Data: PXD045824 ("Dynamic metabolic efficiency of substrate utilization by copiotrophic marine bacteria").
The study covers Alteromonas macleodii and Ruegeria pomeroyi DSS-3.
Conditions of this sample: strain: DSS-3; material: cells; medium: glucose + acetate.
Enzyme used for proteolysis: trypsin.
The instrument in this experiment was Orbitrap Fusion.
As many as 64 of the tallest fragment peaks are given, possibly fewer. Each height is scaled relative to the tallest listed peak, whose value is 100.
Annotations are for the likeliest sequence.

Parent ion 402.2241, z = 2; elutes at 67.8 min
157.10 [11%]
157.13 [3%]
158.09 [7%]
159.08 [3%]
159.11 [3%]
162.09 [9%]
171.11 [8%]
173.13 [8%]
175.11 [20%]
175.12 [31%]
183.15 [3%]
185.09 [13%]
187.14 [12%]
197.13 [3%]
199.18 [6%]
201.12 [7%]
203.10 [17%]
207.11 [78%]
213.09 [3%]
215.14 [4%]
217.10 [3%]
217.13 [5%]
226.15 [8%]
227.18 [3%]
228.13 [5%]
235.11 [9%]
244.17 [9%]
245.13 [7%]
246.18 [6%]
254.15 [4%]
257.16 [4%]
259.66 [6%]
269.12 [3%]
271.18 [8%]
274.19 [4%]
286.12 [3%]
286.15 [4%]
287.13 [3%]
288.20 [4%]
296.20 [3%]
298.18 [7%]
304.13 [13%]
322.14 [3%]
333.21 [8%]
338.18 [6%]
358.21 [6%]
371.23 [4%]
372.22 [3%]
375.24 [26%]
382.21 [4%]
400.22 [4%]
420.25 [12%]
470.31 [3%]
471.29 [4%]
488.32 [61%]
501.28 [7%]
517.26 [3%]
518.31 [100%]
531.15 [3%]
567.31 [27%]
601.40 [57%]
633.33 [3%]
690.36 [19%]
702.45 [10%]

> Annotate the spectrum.
175.12 = y1 +R, 274.19 = y2 +V, 518.31 = y4 +PF, 259.66 = y4++, 633.33 = y5 +D, 690.36 = y6 +G, 171.11 = b2 +IG, 158.09 = y1-NH3, 257.16 = y2-NH3, 501.28 = y4-NH3

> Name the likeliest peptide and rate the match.
IGDPFVR
P(correct): 0.98
Likely also present: TTILSIR (2+, m/z 402.25): 203.10 = b2, 288.20 = y2, 375.24 = y3, 488.32 = y4, 601.40 = y5, 702.45 = y6